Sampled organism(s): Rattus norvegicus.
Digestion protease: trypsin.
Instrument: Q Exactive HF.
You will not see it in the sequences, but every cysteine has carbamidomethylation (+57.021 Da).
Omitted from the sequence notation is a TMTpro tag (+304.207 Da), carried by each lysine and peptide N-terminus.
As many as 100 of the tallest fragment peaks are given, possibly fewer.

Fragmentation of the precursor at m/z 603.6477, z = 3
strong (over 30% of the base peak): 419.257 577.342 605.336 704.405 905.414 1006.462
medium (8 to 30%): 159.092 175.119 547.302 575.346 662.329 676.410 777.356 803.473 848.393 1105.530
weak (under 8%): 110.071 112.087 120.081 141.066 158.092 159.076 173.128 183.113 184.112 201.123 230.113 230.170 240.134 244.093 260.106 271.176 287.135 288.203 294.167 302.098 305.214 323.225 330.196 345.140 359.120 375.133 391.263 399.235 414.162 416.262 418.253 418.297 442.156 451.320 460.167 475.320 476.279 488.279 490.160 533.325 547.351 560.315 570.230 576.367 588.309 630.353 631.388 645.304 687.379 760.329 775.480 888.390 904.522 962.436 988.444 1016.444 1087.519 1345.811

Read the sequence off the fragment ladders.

Precursor (3+) at m/z 603.6477: neutral mass 1807.921 Da.

The y series is read from the C-terminus and starts from water plus a proton (19.018):
y1 175.119: +156.101 = R
y2 288.203: +113.084 = L/I
y3 416.262: +128.059 = Q
y4 547.302: +131.040 = M
y5 662.329: +115.027 = D
y6 777.356: +115.027 = D
y7 848.393: +71.037 = A
y8 905.414: +57.021 = G
y9 1006.462: +101.048 = T
y10 1105.530: +99.068 = V
Step from the last y ion to MH+: 703.40 = a gap, left open

Series: b; read from: N-terminus; start: a proton (1.007):
b1 419.257: +418.250 = N with the terminal +304.21
b2 605.336: +186.079 = W
b3 704.405: +99.069 = V
b4 803.473: +99.068 = V
b5 904.522: +101.049 = T

The match is NWVVTGADDMQIR (calculated mass 1807.921 Da). The ladders do not distinguish L from I.

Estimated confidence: confident, 99%
Peaks accounted for:
112.087: imm(R-17)
141.066: int. TG-18
158.092: y(1)-17
159.076: int. TG
159.092: imm(W)
173.128: int. VT-28
175.119: y(1)
183.113: int. VT-18
201.123: int. VT
230.113: int. TGA
244.093: int. GAD
260.106: int. MQ
271.176: y(2)-17
288.203: y(2)
302.098: int. ADD
305.214: cleaved tag
345.140: int. TGAD
359.120: int. GADD
375.133: int. DMQ
391.263: a(1)
399.235: y(3)-17
416.262: y(3)
419.257: b(1)
490.160: int. DDMQ
547.302: y(4)
577.342: a(2)
588.309: b(2)-17
605.336: b(2)
645.304: y(5)-17
662.329: y(5)
676.410: a(3)
687.379: b(3)-17
704.405: b(3)
760.329: y(6)-17
775.480: a(4)
777.356: y(6)
803.473: b(4)
848.393: y(7)
888.390: y(8)-17
904.522: b(5)
905.414: y(8)
988.444: y(9)-18
1006.462: y(9)
1087.519: y(10)-18
1105.530: y(10)